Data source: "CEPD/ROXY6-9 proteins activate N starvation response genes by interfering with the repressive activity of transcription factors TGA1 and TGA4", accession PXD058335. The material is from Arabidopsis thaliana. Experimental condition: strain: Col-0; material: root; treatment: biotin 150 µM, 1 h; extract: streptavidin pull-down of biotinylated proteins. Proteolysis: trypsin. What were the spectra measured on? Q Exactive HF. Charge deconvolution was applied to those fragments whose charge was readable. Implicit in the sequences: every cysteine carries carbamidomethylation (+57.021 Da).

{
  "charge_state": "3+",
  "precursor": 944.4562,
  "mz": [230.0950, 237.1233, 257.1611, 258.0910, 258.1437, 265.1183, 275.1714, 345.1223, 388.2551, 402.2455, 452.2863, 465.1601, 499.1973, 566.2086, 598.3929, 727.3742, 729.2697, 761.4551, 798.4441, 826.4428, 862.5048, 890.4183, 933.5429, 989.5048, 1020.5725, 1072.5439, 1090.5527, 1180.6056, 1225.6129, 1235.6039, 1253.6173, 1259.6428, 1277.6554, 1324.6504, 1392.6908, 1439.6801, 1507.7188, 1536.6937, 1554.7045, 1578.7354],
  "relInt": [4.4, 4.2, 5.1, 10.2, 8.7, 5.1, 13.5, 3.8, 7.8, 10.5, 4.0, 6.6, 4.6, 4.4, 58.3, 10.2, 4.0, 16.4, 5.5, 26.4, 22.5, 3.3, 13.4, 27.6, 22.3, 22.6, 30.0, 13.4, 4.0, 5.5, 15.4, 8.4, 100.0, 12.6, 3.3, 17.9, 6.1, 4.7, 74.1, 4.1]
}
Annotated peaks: 275.1714 = y2, 388.2551 = y3, 598.3929 = y5, 761.4551 = y6, 862.5048 = y7, 933.5429 = y8, 1020.5725 = y9, 1180.6056 = y10, 1277.6554 = y11, 1392.6908 = y12, 1507.7188 = y13, 1578.7354 = y14, 727.3742 = b6, 826.4428 = b7, 989.5048 = b8, 1090.5527 = b9, 1253.6173 = b10, 1324.6504 = b11, 1439.6801 = b12, 1554.7045 = b13, 257.1611 = y2-H2O, 258.1437 = y2-NH3, 1259.6428 = y11-H2O, 1072.5439 = b9-H2O, 1235.6039 = b10-H2O, 1536.6937 = b13-H2O, 798.4441 = a7, 1225.6129 = a10, 230.0950 = int PC-CO, 237.1233 = int YT-CO, 258.0910 = int PC, 265.1183 = int YT, 345.1223 = int PCS, 452.2863 = int PLIQ, 465.1601 = int YADD
Ranked matches:
#1 VVDREQVYTYADDPCSATYPLIQK, 99%
Chemical formula: C125H191N31O42S | Calculated monoisotopic mass: 2830.3484 Da | Mass error: -0.6 ppm | Cleavages seen: 16 of 23 | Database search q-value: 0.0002 | Order taken from the database: V1-Q6, P20-L21, Q23-K24